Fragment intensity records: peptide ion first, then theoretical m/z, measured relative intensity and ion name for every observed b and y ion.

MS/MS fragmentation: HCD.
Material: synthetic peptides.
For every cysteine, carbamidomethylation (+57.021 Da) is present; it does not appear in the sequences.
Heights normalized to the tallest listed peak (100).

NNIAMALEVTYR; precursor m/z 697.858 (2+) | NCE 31
175.119   18 y1+
229.093   100 b2+
338.182   6 y2+
342.177   47 b3+
413.214   11 b4+
439.230   6 y3+
538.298   7 y4+
544.255   2 b5+
615.292   2 b6+
667.341   12 y5+
780.425   23 y6+
851.462   39 y7+
982.503   47 y8+
1053.540   73 y9+
1166.624   13 y10+

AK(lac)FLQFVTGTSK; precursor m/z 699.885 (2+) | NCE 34
147.113   8 y1+
234.145   11 y2+
272.160   100 b2+
335.193   5 y3+
392.214   21 y4+
404.224   4 b6++
419.229   39 b3+
493.262   51 y5+
532.313   4 b4+
592.330   21 y6+
739.398   34 y7+
867.457   29 y8+
906.508   15 b7+
980.541   30 y9+
1127.609   50 y10+
1165.625   3 b10+

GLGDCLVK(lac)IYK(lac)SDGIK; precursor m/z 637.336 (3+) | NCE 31
147.113   17 y1+
171.113   23 b2+
228.134   5 b3+
260.197   2 y2+
317.218   21 y3+
343.161   8 b4+
360.200   8 y6++
432.245   14 y4+
441.732   24 y7++
458.234   1 b8++
498.274   3 y8++
503.192   11 b5+
519.277   46 y5+
598.332   5 y9++
616.276   1 b6+
647.866   2 y10++
704.408   1 y11++
715.344   4 b7+
719.393   54 y6+
739.882   1 b12++
825.906   1 b14++
841.937   1 y13++
882.457   100 y7+
915.460   4 b8+
995.541   47 y8+
1028.544   1 b9+
1195.657   23 y9+
1294.725   6 y10+
1407.809   1 y11+

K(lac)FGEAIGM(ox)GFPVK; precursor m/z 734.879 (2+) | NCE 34
147.113   67 y1+
246.181   16 y2+
343.234   100 y3+
348.192   45 b2+
405.213   39 b3+
534.256   11 b4+
547.324   19 y5+
605.293   16 b5+
718.377   12 b6+
751.381   48 y7+
864.465   16 y8+
935.502   23 y9+
1121.566   69 y11+
1268.634   25 y12+

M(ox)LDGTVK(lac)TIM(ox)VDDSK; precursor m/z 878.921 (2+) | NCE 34
147.113   57 y1+
234.145   57 y2+
261.127   100 b2+
349.172   27 y3+
376.154   38 b3+
433.175   20 b4+
464.199   44 y4+
562.779   14 y9++
563.267   43 y5+
710.303   70 y6+
823.387   31 y7+
924.434   74 y8+
1124.550   100 y9+
1223.619   29 y10+
1381.688   23 y12+

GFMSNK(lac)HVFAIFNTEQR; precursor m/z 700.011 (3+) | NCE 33
175.119   52 y1+
205.097   29 b2+
303.178   30 y2+
336.138   6 b3+
432.220   8 y3+
533.268   23 y4+
647.311   57 y5+
681.352   16 y11++
794.379   100 y6+
874.388   9 b7+
881.947   19 y14++
907.463   35 y7+
947.467   21 y15++
973.456   13 b8+
978.500   40 y8+
1120.524   5 b9+
1125.569   69 y9+
1191.562   20 b10+
1224.637   29 y10+
1304.646   4 b11+
1361.696   14 y11+

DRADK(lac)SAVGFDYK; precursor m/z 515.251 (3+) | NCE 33
147.113   17 y1+
272.135   5 b2+
310.176   56 y2+
329.661   10 b5++
343.172   5 b3+
373.177   14 b6++
408.696   5 b7++
425.203   19 y3+
458.199   36 b4+
458.230   2 b8++
572.271   12 y4+
629.293   100 y5+
658.315   25 b5+
728.361   55 y6+
745.348   31 b6+
799.398   18 y7+
816.385   59 b7+
886.430   8 y8+
915.453   3 b8+